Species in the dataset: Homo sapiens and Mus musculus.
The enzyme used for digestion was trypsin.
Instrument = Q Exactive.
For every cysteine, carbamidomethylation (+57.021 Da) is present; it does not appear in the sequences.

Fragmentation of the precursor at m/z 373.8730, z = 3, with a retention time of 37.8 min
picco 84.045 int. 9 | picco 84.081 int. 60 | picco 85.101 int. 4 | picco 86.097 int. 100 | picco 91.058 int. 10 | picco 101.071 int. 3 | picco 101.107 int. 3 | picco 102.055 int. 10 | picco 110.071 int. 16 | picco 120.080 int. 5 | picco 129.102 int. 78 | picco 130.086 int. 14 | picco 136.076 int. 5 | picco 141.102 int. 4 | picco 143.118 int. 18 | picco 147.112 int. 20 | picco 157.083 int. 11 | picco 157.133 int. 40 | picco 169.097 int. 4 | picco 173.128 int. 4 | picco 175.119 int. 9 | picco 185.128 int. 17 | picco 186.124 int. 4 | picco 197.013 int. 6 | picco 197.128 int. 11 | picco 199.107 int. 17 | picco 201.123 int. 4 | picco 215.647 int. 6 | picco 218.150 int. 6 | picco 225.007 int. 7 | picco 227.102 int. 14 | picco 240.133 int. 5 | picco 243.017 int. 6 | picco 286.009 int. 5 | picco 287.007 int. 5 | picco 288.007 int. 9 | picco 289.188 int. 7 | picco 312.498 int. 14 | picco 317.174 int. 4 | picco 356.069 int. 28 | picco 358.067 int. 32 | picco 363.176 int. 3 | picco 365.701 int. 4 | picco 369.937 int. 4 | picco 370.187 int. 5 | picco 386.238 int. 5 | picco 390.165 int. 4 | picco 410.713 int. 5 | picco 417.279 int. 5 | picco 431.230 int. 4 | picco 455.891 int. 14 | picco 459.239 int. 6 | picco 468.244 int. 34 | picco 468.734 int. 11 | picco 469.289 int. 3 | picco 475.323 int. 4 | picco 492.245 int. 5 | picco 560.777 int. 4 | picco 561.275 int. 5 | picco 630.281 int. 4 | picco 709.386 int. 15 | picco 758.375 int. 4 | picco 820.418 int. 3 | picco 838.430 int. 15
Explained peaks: 147.11: y1, 218.15: y2, 289.19: y3, 417.28: y4, 709.39: y6, 838.43: y7, 468.24: y8++, 312.50: y8+++, 185.13: b2, 129.10: y1-H2O, 130.09: y1-NH3, 201.12: y2-NH3, 820.42: y7-H2O, 410.71: y7-H2O++, 459.24: y8-H2O++, 157.13: a2, 390.17: PEY internal, 492.25: YEKA internal, 84.05: immonium E-H2O, 84.08: immonium K-NH3, 86.10: immonium L/I, 101.11: immonium K, 102.06: immonium E, 136.08: immonium Y
Match: LAPEYEKAAK (99%)
Modified residues: none
Molecular formula: C51H82N12O16
Error: -0.0 ppm
Intensity explained: 60%